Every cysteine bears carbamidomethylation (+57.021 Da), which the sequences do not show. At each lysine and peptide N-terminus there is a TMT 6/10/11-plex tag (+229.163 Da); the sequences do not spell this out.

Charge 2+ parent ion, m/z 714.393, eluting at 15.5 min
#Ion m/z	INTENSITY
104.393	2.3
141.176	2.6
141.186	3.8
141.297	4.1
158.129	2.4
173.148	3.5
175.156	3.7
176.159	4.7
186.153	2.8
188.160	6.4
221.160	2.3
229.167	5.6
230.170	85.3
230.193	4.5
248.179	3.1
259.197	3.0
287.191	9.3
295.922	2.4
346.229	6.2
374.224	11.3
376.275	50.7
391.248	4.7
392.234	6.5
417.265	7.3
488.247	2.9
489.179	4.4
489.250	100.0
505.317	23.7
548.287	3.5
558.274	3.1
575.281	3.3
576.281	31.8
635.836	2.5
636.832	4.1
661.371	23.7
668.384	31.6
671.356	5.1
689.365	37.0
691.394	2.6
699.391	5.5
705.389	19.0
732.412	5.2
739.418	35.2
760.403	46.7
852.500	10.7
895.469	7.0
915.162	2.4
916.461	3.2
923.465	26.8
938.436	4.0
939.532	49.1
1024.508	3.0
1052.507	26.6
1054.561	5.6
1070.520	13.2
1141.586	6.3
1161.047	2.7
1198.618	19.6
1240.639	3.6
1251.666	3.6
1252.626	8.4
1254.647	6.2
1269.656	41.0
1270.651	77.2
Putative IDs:
1) GSDSIAYEK (0.99)
Mods: only the fixed ones | Formula: C57[13C]8H104N12[15N]2O21 | Share of listed intensity explained: 70% | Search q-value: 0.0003 | Order not shown by the fragments: none
Explained peaks: 230.170 -> cleaved tag, 259.197 -> a1, 287.191 -> b1, 346.229 -> a2, 374.224 -> b2, 376.275 -> y1, 489.250 -> b3, 505.317 -> y2, 548.287 -> a4, 558.274 -> b4-H2O, 576.281 -> b4, 661.371 -> a5, 668.384 -> y3, 671.356 -> b5-H2O, 689.365 -> b5, 705.389 -> precursor-H2O(2+), 732.412 -> a6, 739.418 -> y4, 760.403 -> b6, 852.500 -> y5, 895.469 -> a7, 923.465 -> b7, 939.532 -> y6, 1024.508 -> a8, 1052.507 -> b8, 1054.561 -> y7, 1141.586 -> y8

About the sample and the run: The analysed material came from Gallus gallus. The enzyme used for digestion was trypsin. Run on Q Exactive Plus, fragmented with HCD.